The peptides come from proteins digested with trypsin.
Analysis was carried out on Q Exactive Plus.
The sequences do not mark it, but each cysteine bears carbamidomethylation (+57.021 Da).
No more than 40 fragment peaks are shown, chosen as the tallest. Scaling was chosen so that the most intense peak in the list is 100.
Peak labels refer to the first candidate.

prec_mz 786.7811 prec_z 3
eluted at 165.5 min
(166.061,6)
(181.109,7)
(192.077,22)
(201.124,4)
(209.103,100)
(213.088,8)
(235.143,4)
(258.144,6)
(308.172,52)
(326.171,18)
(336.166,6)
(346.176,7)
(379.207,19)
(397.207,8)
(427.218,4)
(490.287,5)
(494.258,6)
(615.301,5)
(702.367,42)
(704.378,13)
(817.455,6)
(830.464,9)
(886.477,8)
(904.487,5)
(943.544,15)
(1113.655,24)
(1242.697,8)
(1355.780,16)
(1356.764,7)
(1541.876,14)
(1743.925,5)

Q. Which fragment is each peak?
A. b2 (209.10), b3 (308.17), y6 (702.37), y10 (1113.66), b4 (379.21), internal PDL (326.17), y12 (1355.78), y8 (943.54), y14 (1541.88), b7 (704.38), y7 (830.46), internal APDL (397.21), b9-18 (886.48), internal PD (213.09), y11 (1242.70), a2 (181.11), y2-18 (258.14), b8 (817.46), b9 (904.49), y4 (490.29), internal PDTI (427.22), internal LS (201.12)

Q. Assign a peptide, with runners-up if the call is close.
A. AHVAPDLLSVLEGLLKPDTIEK
Probability correct: 99%

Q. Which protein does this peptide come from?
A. Cytoadherence linked asexual protein, putative (PBANKA_1400600, A0A509APX9), residues 631 to 652.

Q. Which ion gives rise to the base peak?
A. m/z 209.103 represents b2, namely the first 2 residues (AH), charge 1+.

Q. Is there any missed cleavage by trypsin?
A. No site was missed.